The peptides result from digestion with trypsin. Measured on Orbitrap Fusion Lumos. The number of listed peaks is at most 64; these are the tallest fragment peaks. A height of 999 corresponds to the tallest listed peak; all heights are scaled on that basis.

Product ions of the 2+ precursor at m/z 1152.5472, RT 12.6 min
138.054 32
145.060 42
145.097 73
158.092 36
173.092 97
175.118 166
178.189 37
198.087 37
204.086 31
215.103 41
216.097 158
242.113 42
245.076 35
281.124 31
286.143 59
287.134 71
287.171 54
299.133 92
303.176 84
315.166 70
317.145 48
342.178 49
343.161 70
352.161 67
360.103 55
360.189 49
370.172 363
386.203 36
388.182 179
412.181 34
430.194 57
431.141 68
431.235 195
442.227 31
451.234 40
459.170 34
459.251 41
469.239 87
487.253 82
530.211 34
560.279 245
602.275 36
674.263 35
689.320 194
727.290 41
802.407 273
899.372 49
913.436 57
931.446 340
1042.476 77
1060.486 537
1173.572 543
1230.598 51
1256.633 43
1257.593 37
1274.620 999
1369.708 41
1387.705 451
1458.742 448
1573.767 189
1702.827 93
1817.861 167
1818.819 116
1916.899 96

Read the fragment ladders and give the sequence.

Precursor m/z 1152.5472 at 2+ works out to 2303.080 Da neutral mass.

y ladder from the C-terminus, baseline water + proton = 19.018:
y1 175.118: +156.100 = R
y2 303.176: +128.058 = Q
y3 431.235: +128.059 = Q
y4 560.279: +129.044 = E
y5 689.320: +129.041 = E
y6 802.407: +113.087 = L/I
y7 931.446: +129.039 = E
y8 1060.486: +129.040 = E
y9 1173.572: +113.086 = L/I
y10 1274.620: +101.048 = T
y11 1387.705: +113.085 = L/I
y12 1458.742: +71.037 = A
y13 1573.767: +115.025 = D
y? 1916.899: +343.132 = unidentified residues
Remainder from the last y ion to MH+: 387.19 = unidentified residues

b ions, from the N-terminus, starting at a proton (1.007):
b2 173.092: +172.085 = possibly A + T
b4 317.145: +144.053 = possibly G + S
b5 388.182: +71.037 = A
b6 487.253: +99.071 = V
b7 602.275: +115.022 = D

From b 602.275, y 1573.767 and the neutral mass: 129.05 = E

These steps get as far as {172.085}{144.053}AVDEDALTLEELEEQQR, leaving the gaps open. Any L could be I.

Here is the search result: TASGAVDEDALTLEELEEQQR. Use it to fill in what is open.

172.085: TA, 172.085 by calculation
144.053: SG, 144.053 by calculation
The peptide's calculated mass is 2303.076 Da.

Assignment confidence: 99%
What each peak is: 1274.62 = y10 | 1173.57 = y9 | 1060.49 = y8 | 1387.71 = y11 | 1458.74 = y12 | 370.17 = b5-H2O | 931.45 = y7 | 802.41 = y6 | 560.28 = y4 | 431.24 = y3 | 689.32 = y5 | 1573.77 = y13 | 388.18 = b5 | 175.12 = y1 | 216.10 = internal-ASG | 173.09 = b2 | 1916.90 = y16 | 299.13 = b4-H2O | 469.24 = b6-H2O | 303.18 = y2 | 487.25 = b6 | 1042.48 = y8-H2O | 145.10 = a2 | 287.13 = internal-ASGA | 315.17 = internal-SGAV | 343.16 = internal-GAVD | 431.14 = internal-DEDA | 913.44 = y7-H2O | 360.10 = internal-DED | 899.37 = b10-H2O | 360.19 = a5 | 317.15 = b4 | 145.06 = internal-SG | 242.11 = b3-H2O | 215.10 = internal-VD | 1257.59 = y10-NH3 | 198.09 = internal-ASG-H2O | 158.09 = y1-NH3 | 602.28 = b7 | 245.08 = internal-DE | 459.17 = internal-VDED